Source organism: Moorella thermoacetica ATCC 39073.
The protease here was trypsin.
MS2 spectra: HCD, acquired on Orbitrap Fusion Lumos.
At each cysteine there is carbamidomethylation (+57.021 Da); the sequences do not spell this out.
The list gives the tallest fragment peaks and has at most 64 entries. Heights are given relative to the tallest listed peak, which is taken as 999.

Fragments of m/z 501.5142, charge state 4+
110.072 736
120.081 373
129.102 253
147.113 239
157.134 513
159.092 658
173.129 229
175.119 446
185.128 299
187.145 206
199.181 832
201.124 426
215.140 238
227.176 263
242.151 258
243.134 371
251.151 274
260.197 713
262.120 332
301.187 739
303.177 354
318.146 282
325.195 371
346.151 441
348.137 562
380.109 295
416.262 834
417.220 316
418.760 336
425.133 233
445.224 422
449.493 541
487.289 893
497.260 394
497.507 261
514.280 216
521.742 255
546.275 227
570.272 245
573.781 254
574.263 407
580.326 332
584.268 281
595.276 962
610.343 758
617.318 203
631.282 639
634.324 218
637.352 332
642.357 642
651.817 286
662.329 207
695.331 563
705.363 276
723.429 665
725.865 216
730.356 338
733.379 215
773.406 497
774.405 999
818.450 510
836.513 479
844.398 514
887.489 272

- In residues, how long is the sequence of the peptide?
  It contains 17 residues.

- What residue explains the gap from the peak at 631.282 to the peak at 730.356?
  Subtraction gives 99.074, which matches the residue mass of valine (V) (99.068).

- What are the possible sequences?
  [-17.0265]-QPHVEGVNWHLIGHLQR 99%

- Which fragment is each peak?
  - Imm-H, 110.072
- Imm-W, 159.092
- y1, 175.119
- int LI-CO, 199.181
- int LI, 227.176
- int LQ, 242.151
- int HL, 251.151
- y2, 303.177
- y8+++, 325.195
- b3, 346.151
- y3, 416.262
- y7++, 418.760
- b4, 445.224
- y15++++, 449.493
- y8++, 487.289
- p-NH3++++, 497.260
- p-NH3++++ isotope, 497.507
- b5, 574.263
- y9++, 580.326
- b10++, 584.268
- y5, 610.343
- b6, 631.282
- y10++, 637.352
- y6, 723.429
- b13++, 725.865
- b7, 730.356
- y7, 836.513
- b8, 844.398